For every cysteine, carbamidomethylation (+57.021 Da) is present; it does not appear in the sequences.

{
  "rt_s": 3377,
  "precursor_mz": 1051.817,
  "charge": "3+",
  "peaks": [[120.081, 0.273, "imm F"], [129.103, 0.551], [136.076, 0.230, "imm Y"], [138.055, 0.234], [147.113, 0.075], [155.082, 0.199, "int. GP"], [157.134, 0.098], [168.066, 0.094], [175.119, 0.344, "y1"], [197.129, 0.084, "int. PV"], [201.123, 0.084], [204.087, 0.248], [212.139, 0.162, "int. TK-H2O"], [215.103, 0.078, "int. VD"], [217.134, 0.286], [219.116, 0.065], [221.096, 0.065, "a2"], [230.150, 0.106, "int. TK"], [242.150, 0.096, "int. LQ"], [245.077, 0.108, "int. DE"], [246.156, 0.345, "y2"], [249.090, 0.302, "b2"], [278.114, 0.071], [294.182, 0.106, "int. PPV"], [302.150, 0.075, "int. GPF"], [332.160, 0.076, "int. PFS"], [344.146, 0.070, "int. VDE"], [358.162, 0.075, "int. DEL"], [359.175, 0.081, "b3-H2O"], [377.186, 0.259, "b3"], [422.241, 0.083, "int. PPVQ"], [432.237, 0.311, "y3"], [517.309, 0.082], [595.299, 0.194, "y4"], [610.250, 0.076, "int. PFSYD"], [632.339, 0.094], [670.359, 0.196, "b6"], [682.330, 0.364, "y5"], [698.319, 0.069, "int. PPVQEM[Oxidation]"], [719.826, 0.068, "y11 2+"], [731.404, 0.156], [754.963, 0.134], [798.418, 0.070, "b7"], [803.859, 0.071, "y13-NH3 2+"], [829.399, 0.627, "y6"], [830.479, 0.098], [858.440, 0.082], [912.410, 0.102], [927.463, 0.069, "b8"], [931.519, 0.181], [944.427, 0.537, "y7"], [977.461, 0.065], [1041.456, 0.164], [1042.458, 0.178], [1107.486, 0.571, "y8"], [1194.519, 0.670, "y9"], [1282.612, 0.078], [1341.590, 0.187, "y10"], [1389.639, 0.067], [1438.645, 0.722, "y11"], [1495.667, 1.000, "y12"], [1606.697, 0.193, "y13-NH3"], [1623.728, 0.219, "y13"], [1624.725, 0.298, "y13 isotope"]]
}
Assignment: M[Oxidation]TKPPVQEM[Oxidation]VDELQGPFSYDFSYWAR
Confidence in the match: 99%
Modified residues: oxidation on M1 and oxidation on M9 | Calculated monoisotopic mass: 3152.4260 Da | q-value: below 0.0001

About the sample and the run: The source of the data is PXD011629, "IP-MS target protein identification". Sample details: material: SDS-PAGE gel band of immunoprecipitate; treatment: immunoprecipitation with monoclonal antibody; extract: antibody pull-down, in-gel digest. Proteins were subjected to digestion with trypsin. Dissociation method: HCD.